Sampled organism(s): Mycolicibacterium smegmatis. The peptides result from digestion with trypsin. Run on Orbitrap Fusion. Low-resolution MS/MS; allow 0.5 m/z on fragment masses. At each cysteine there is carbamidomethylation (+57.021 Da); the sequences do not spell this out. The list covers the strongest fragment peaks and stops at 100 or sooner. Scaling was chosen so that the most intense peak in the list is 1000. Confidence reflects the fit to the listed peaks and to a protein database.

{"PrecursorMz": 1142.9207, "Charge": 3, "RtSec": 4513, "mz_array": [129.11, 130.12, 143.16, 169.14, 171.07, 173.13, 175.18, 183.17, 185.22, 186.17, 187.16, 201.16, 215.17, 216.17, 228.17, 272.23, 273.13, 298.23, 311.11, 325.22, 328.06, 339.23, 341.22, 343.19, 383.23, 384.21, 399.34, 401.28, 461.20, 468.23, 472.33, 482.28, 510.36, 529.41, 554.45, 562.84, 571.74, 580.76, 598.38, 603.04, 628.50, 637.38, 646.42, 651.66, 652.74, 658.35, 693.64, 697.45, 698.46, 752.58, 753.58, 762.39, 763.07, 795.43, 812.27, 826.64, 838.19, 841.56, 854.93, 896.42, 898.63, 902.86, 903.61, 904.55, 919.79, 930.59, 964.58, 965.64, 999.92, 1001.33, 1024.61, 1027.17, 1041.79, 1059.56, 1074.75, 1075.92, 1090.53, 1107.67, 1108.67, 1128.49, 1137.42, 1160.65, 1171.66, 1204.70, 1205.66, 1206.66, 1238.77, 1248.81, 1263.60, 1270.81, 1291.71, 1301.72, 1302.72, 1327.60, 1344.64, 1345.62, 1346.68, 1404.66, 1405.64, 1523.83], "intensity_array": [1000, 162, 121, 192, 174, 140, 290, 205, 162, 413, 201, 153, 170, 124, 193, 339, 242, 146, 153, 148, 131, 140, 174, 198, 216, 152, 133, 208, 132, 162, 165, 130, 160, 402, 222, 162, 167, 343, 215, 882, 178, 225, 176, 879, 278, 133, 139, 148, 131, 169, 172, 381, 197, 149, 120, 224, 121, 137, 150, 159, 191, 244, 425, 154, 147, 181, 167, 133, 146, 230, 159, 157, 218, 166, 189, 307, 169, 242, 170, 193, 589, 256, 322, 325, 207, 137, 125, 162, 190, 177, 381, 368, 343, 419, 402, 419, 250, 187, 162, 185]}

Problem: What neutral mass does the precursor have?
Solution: Taking the proton mass 1.00728 off the m/z and then multiplying by 3 gives 3425.740 Da.

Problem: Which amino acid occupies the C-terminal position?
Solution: Arginine (R)

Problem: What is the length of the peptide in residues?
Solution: Residues: 30.

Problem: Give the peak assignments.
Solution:
| m/z | ion |
|---|---|
| 175.18 | y1 +R |
| 272.23 | y2 +P |
| 343.19 | y3 +A |
| 529.41 | y4 +W |
| 658.35 | y5 +E |
| 795.43 | y6 +H |
| 896.42 | y7 +T |
| 1024.61 | y8 +Q |
| 1171.66 | y9 +F |
| 1270.81 | y10 +V |
| 1327.60 | y11 +G |
| 1523.83 | y13 +PV |
| 762.39 | y13++ |
| 826.64 | y14++ +K |
| 854.93 | y15++ +G |
| 898.63 | y16++ +S |
| 215.17 | b2 +TL |
| 930.59 | b8 |
| 1059.56 | b9 +E |
| 1160.65 | b10 +T |
| 580.76 | b10++ |
| 1291.71 | b11 +M |
| 646.42 | b11++ |
| 752.58 | b13++ +LV |
| 1001.33 | b18++ |
| 325.22 | y3-H2O |
| 298.23 | b3-H2O |
| 1041.79 | b19-H2O++ |

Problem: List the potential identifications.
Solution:
1. TLTTLREDETMLVQSGKPVGVFQTHEWAPR (confident, 99%)